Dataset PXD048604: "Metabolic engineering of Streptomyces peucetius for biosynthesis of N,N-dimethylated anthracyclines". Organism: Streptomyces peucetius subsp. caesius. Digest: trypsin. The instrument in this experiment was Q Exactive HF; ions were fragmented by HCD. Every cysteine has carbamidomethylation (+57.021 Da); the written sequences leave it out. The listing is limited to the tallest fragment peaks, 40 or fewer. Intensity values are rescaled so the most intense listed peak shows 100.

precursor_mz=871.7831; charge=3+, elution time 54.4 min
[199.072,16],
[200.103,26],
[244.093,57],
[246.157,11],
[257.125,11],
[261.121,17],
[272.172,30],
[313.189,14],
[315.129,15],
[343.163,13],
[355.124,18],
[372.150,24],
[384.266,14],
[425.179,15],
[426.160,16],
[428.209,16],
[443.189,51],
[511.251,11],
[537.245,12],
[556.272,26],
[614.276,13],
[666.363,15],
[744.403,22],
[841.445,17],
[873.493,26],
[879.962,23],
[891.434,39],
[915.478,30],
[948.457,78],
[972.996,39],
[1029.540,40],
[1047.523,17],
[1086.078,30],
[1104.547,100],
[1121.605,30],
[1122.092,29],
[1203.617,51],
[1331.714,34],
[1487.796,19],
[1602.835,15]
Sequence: DGAQALIDAGVDGVKVGVGPGSICTTR (0.99)
Mass error: +1.8 ppm | From protein: Inosine-5'-monophosphate dehydrogenase (guaB, A0ABY6IA49) | Protein positions: 287-313 | Taxon: Streptomyces peucetius | Measured neutral mass: 2612.327 Da | Residues whose order the peaks leave open: D1-A3, G10-V11, G13-V14, P20-I23, C24-R27
Fragment assignments: 537.245 = y4, 891.434 = y8, 948.457 = y9, 1047.523 = y10, 1104.547 = y11, 1203.617 = y12, 1331.714 = y13, 666.363 = y13²⁺, 1487.796 = y15, 744.403 = y15²⁺, 1602.835 = y16, 879.962 = y18²⁺, 915.478 = y19²⁺, 972.996 = y20²⁺, 1029.540 = y21²⁺, 1086.078 = y22²⁺, 1121.605 = y23²⁺, 244.093 = b3, 372.150 = b4, 443.189 = b5, 556.272 = b6, 355.124 = b4-NH3, 425.179 = b5-H2O, 426.160 = b5-NH3, 200.103 = internal AQ, 257.125 = internal GAQ, 313.189 = internal QAL, 343.163 = internal DAGV